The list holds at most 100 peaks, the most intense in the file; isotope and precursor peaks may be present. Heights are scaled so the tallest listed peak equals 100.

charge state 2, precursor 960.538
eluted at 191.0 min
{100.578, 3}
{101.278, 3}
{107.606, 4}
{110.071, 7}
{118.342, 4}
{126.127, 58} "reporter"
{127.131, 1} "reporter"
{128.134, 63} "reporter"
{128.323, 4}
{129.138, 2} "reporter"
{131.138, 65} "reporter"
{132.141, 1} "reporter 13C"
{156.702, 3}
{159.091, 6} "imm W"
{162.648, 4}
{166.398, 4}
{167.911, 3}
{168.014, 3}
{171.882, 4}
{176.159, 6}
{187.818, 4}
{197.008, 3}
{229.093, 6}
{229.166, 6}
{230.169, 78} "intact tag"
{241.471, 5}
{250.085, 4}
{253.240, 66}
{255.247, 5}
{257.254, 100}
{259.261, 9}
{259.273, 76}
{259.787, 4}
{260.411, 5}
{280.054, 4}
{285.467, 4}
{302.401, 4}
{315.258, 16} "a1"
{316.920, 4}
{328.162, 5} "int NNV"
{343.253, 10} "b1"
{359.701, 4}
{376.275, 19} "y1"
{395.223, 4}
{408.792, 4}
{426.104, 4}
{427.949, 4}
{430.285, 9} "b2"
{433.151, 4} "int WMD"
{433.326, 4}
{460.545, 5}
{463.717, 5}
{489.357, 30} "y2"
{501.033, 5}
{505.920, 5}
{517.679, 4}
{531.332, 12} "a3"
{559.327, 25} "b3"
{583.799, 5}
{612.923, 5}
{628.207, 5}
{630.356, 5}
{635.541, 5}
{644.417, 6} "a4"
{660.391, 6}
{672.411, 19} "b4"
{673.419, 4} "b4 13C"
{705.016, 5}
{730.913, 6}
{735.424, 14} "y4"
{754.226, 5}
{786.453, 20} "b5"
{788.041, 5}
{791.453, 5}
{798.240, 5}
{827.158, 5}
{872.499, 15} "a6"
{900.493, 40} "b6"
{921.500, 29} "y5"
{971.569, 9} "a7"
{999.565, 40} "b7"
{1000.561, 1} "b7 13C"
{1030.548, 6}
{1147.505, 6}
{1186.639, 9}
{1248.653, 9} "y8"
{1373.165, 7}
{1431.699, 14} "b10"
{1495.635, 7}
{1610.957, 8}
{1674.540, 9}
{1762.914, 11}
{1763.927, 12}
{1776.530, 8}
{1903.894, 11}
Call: [TMT6plex]-ISEINNVWMDLK[TMT6plex]
ID confidence: 0.99
Alternative assignments: none
Elemental formula: C81[13C]8H144N18[15N]2O24S | Monoisotopic mass: 1919.0592 Da | Explained intensity: 52% | Backbone bonds with an ion: 10 of 11 | Measured neutral mass: 1919.061 Da | Order not fixed by the main ion series: M9-D10

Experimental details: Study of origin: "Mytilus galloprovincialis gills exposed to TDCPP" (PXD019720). The material is from Mytilus galloprovincialis. The sample: run type: fraction series; material: gills; mixed conditions: control, solvent control (acetone) and TDCPP 10 µg/L at 7 and 28 days; extract: high pH reversed-phase peptide fraction; fraction: fraction 6. The sample was digested using trypsin. Tandem mass spectra were obtained on LTQ Orbitrap Elite.